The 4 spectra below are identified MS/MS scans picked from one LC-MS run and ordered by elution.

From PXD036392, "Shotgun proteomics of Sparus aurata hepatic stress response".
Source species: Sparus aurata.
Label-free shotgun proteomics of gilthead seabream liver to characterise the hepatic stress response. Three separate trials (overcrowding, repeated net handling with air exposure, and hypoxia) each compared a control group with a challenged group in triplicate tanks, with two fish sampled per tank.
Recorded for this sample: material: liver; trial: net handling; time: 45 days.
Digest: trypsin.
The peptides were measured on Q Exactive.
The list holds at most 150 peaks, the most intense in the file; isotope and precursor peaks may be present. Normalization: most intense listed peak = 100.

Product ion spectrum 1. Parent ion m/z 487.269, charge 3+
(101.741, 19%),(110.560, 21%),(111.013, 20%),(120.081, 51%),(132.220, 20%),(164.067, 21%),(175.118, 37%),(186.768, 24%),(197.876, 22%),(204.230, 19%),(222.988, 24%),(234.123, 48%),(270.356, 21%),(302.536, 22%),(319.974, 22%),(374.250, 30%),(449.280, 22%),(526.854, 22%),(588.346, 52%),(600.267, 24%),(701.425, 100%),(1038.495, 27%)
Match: NFVDSPVIVDAKR (confidence 90%)
Modified residues: none
Peak assignments: [(175.118, "y1"), (374.250, "y3"), (588.346, "y5"), (701.425, "y6"), (449.280, "y8(2+)"), (234.123, "a2"), (120.081, "imm F")]

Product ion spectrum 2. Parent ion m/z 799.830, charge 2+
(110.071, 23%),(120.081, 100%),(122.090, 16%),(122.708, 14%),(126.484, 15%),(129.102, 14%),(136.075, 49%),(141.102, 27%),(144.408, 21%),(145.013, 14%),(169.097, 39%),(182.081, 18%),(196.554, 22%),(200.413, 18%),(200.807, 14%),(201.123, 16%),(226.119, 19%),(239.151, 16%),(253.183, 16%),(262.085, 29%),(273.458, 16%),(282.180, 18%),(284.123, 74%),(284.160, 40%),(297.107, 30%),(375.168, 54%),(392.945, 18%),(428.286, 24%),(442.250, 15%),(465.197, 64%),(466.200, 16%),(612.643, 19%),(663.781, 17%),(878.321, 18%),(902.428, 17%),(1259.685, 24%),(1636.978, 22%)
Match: TC(+57.02)LLSEEGDEPADY (confidence 90%)
Modified residues: carbamidomethylation on C2
Peak assignments: [(182.081, "y1"), (297.107, "y2"), (465.197, "y4"), (262.085, "b2"), (375.168, "b3"), (284.123, "internal PAD"), (136.075, "imm Y"), (466.200, "y4 iso1")]

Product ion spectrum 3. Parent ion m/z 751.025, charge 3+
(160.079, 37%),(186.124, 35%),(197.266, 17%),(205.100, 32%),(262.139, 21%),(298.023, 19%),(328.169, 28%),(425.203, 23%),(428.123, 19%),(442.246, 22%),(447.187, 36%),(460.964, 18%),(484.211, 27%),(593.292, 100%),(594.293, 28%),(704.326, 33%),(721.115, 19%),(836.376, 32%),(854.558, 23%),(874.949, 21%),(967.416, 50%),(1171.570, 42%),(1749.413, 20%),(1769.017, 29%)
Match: MTIGKPEELDGLMDQPAYDK (confidence 90%)
Modified residues: none
Peak assignments: [(262.139, "y2"), (425.203, "y3"), (593.292, "y5"), (836.376, "y7"), (967.416, "y8"), (484.211, "y8(2+)"), (1171.570, "b11"), (704.326, "y6-17"), (328.169, "b3-18"), (205.100, "a2"), (186.124, "internal GK"), (447.187, "internal PAYD"), (594.293, "y5 iso1")]

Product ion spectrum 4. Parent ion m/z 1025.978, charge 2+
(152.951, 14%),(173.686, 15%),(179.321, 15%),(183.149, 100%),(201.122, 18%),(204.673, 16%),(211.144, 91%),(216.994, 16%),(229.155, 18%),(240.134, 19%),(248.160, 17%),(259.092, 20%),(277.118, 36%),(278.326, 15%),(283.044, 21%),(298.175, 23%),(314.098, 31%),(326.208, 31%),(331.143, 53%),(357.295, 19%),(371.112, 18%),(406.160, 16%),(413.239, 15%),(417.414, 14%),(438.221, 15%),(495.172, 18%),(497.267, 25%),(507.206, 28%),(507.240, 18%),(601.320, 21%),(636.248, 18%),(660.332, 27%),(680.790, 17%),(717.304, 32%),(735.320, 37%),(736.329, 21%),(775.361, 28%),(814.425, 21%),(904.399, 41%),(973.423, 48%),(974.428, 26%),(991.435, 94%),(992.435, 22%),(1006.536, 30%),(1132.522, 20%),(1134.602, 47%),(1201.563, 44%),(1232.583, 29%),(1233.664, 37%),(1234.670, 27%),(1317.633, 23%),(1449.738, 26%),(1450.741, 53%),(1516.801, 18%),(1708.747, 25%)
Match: VTFEEEPGKDVYDESPLP (confidence 90%)
Modified residues: none
Peak assignments: [(229.155, "y2"), (326.208, "y3"), (413.239, "y4"), (201.122, "b2"), (735.320, "b6"), (1132.522, "b10"), (211.144, "y2-18"), (717.304, "b6-18"), (736.329, "b6 iso1")]